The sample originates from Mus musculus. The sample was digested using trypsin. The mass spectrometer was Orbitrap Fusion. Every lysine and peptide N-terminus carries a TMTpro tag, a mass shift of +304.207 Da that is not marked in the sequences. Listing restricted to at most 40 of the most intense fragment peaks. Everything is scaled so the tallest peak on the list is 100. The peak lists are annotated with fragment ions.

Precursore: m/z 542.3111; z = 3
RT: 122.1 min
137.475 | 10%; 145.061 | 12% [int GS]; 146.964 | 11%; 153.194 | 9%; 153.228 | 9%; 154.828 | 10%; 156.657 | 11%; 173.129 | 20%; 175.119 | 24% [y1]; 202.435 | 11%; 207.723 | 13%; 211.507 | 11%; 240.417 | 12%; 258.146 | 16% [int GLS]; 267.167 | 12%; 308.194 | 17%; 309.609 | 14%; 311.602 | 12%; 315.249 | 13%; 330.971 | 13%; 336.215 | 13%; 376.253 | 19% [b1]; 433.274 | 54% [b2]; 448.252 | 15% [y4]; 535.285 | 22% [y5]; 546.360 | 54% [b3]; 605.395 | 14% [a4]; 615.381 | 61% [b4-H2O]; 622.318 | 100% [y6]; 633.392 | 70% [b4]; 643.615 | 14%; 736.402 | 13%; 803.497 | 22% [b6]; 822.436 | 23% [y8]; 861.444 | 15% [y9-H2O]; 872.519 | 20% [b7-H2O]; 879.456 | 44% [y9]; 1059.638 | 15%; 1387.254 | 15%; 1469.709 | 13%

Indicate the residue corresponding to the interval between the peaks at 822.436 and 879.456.
The observed gap, 57.020, agrees with the residue mass of glycine (G), 57.021.

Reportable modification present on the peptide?
No.

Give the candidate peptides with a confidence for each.
AGLSLGSISSSSVR
Certainty: 99%
Not ruled out: none in contention

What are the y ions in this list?
y1, y4, y5, y6, y8 and y9.

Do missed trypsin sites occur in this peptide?
Zero.